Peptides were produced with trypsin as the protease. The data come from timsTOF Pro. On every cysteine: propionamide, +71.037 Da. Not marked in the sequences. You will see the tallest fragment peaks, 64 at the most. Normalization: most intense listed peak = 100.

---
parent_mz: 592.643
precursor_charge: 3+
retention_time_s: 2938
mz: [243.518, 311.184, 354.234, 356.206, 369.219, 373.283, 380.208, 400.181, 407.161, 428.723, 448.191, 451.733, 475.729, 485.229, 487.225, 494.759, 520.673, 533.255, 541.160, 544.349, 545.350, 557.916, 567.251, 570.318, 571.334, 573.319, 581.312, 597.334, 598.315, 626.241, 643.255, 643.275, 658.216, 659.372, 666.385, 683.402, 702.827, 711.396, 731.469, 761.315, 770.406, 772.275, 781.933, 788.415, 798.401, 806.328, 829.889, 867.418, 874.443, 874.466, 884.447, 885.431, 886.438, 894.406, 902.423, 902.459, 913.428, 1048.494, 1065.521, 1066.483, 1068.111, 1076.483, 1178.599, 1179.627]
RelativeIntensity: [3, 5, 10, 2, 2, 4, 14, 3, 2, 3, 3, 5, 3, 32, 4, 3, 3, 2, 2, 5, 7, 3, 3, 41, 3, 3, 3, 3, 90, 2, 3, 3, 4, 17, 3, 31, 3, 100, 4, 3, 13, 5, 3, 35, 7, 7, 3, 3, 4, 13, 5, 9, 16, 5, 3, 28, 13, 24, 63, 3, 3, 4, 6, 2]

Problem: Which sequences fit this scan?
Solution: RGPCIIYNEDNGIIK (very strong)

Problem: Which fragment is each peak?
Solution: 311.184 -> b3; 356.206 -> b6^2; 373.283 -> y3; 400.181 -> internal DNGI; 428.723 -> b7-H2O^2; 451.733 -> y8^2; 485.229 -> b4; 494.759 -> b8^2; 533.255 -> y9^2; 544.349 -> y5; 570.318 -> a5; 598.315 -> b5; 659.372 -> y6; 683.402 -> a6; 711.396 -> b6; 770.406 -> y7-H2O; 788.415 -> y7; 874.466 -> b7; 884.447 -> y8-H2O; 885.431 -> y8-NH3; 902.459 -> y8; 1048.494 -> y9-NH3; 1065.521 -> y9; 1178.599 -> y10

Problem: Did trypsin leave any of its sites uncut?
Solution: Count: 1. Location: after R1.

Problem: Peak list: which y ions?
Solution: y3, y5, y6, y7, y8, y9 and y10.

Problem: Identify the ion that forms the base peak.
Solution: Identity of m/z 711.396: b6 - the first 6 residues (RGPCII), charge 1+.

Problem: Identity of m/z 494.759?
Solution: What appears at m/z 494.759 is b8^2, namely the first 8 residues (RGPCIIYN), charge 2+.